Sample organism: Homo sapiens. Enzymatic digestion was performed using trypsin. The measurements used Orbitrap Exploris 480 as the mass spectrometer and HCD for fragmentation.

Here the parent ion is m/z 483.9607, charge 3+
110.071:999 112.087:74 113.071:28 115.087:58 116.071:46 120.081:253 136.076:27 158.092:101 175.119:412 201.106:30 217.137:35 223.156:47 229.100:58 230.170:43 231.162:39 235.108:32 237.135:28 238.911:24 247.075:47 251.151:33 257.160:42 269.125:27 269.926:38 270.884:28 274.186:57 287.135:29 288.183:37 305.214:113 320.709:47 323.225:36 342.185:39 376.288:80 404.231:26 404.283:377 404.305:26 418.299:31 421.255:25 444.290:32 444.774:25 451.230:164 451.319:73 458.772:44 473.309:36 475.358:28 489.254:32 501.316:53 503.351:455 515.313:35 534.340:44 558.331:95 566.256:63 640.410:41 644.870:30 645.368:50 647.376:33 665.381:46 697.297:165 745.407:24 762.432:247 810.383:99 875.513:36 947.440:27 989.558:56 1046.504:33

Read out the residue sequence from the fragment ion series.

The precursor ion (m/z 483.9607, charge 3+) has a neutral mass of 1448.860 Da.

With water plus a proton (19.018) as the starting point, the y ladder from the C-terminus reads:
y1 175.119: +156.101 = R
y2 274.186: +99.067 = V
y3 421.255: +147.069 = F
y4 534.340: +113.085 = L/I
y5 665.381: +131.041 = M
y6 762.432: +97.051 = P
y7 875.513: +113.081 = L/I
y8 989.558: +114.045 = N
Gap from the last y ion to MH+: 460.31 = R with the terminal +304.21

This spectrum was matched to [+304.2071]-RNIPMLFVR, which has a computed mass of 1448.861 Da. The mass differences alone cannot distinguish L from I.

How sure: 99%
Fragment ions: y1 at 175.119; y2 at 274.186; y3 at 421.255; y4 at 534.340; y5 at 665.381; y6 at 762.432; y7 at 875.513; y8 at 989.558; b1 2+ at 231.162; b2 2+ at 288.183; b5 2+ at 458.772; b6 2+ at 515.313; y1-NH3 at 158.092; y2-NH3 at 257.160; y3-NH3 at 404.231; y6-NH3 at 745.407; b2-NH3 at 558.331; internal IPM at 342.185; internal PMLF at 489.254; imm R-NH3 at 112.087; imm F at 120.081; intact tag at 305.214